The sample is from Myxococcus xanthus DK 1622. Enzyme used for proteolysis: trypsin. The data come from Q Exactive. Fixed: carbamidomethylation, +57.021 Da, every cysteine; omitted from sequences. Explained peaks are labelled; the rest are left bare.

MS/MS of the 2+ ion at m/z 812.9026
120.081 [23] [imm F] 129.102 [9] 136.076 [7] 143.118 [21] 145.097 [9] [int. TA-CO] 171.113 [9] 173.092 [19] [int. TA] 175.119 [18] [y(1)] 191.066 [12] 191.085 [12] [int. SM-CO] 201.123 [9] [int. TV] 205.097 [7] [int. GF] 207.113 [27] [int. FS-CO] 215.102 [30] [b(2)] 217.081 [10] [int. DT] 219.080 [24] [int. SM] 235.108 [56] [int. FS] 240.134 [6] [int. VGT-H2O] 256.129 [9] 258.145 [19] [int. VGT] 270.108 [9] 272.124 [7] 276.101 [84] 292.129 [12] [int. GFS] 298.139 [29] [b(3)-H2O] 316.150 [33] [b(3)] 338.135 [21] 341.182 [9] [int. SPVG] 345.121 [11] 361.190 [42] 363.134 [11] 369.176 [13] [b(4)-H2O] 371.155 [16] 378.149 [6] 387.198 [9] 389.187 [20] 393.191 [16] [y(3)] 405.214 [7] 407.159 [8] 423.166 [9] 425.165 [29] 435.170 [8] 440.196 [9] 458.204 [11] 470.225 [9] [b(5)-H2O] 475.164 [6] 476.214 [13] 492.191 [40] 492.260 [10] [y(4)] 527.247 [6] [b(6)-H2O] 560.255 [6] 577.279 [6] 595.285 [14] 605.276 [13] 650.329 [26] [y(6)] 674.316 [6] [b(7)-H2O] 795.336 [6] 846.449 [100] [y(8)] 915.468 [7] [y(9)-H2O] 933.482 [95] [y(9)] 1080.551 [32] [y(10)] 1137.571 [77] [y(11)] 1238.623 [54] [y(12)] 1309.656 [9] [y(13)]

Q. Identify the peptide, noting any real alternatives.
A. VDTATGFSPVGTVSMR - firm

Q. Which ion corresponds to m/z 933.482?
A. Identity of m/z 933.482: y(9) - the last 9 residues (SPVGTVSMR), charge 1+.